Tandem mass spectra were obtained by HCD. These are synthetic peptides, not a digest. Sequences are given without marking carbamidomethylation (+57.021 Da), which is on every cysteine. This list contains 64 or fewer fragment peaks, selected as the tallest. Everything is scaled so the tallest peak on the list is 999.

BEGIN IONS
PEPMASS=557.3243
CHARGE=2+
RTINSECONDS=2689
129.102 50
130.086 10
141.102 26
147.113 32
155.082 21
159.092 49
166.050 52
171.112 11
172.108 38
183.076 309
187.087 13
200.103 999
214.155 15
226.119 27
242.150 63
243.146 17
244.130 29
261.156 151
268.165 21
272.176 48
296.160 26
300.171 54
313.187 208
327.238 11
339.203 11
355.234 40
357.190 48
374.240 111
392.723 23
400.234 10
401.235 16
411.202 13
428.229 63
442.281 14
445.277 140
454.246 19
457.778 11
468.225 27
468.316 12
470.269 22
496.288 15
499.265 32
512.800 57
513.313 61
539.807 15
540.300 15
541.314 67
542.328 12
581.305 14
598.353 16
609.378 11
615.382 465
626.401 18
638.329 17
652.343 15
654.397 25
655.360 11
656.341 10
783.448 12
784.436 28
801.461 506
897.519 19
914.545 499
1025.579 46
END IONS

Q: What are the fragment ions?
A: 147.113 -> y1 +K, 261.156 -> y2 +N, 374.240 -> y3 +L, 445.277 -> y4 +A, 615.382 -> y6 +GL, 801.461 -> y7 +W, 401.235 -> y7++, 914.545 -> y8 +L, 457.778 -> y8++, 200.103 -> b2 +AQ, 313.187 -> b3 +L, 499.265 -> b4 +W, 129.102 -> y1-H2O, 130.086 -> y1-NH3, 243.146 -> y2-H2O, 244.130 -> y2-NH3, 598.353 -> y6-NH3, 784.436 -> y7-NH3, 392.723 -> y7-NH3++, 897.519 -> y8-NH3, 1025.579 -> y9-NH3, 183.076 -> b2-NH3, 296.160 -> b3-NH3, 652.343 -> b6-NH3, 172.108 -> a2, 171.112 -> internal GL, 214.155 -> internal QL-CO, 242.150 -> internal QL, 272.176 -> internal LW-CO, 300.171 -> internal LW, 355.234 -> internal GLAL, 357.190 -> internal LWG, 428.229 -> internal QLW, 159.092 -> immonium W

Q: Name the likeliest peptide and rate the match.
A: AQLWGLALNK
Reliability: 0.99